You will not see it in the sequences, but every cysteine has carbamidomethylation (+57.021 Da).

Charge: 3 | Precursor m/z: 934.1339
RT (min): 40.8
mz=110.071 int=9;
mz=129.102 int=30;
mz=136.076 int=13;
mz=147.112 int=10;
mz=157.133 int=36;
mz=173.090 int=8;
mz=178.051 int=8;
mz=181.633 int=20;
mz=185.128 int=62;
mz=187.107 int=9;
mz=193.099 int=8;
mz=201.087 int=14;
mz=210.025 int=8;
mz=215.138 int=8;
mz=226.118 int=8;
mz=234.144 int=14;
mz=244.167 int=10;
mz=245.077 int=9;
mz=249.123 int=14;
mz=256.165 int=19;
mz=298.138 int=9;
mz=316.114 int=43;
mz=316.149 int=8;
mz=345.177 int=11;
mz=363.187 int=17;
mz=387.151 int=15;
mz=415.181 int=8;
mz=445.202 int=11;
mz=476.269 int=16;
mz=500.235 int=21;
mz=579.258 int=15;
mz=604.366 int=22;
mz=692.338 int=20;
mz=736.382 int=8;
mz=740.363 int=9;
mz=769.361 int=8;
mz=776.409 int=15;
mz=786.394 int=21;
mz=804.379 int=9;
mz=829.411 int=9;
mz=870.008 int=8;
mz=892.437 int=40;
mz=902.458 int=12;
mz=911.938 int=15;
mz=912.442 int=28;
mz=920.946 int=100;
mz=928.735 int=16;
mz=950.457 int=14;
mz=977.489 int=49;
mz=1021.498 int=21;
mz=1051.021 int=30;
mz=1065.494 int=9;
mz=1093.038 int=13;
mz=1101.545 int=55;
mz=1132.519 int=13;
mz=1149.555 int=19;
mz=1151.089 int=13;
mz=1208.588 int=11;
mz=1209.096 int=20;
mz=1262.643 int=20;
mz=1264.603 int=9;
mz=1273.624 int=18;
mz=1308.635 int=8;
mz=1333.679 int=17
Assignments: no assignments
Interpretation: not identified
Measured neutral mass: 2799.380 Da

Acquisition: The sample was obtained from Mus musculus. Proteolytic enzyme: trypsin. Fragmentation by HCD; spectra measured on Orbitrap Eclipse.